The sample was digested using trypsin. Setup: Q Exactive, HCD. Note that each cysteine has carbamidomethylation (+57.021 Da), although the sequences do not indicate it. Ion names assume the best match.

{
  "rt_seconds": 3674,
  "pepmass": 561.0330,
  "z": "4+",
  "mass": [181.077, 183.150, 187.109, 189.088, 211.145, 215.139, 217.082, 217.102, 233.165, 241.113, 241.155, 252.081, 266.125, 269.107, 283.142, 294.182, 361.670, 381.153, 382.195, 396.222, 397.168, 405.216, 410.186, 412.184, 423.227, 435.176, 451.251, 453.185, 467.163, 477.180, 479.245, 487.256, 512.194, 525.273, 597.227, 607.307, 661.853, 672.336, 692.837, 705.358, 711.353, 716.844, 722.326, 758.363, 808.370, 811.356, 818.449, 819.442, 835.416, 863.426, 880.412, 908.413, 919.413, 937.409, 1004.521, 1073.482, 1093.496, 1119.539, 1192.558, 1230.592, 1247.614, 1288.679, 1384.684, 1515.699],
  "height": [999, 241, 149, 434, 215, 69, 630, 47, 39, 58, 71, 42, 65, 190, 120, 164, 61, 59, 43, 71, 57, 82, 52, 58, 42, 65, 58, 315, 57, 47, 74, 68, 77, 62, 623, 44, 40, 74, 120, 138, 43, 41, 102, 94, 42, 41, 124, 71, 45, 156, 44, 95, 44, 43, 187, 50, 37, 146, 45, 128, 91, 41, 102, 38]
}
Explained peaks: {"187.109": "b2", "283.142": "int(N[-17.0265]GK)", "294.182": "y2", "381.153": "int(HQD)", "382.195": "int(IMH)", "396.222": "int(LN[-17.0265]GK)", "397.168": "int(MHQ)", "405.216": "y3-H2O", "412.184": "int(N[-17.0265]GKE)", "423.227": "y3", "479.245": "int(PIMH)", "512.194": "int(MHQD)", "607.307": "int(PIMHQ)", "692.837": "y11 2+", "705.358": "y6", "722.326": "int(PIMHQD)", "758.363": "y12 2+", "808.370": "b14-H2O 2+", "818.449": "y7", "863.426": "y14 2+", "1004.521": "y8", "1119.539": "y9", "1230.592": "y10-NH3", "1247.614": "y10", "1384.684": "y11", "1515.699": "y12"}
What it could be:
1. SVSELPIMHQDWLN[-17.0265]GKEFK 70%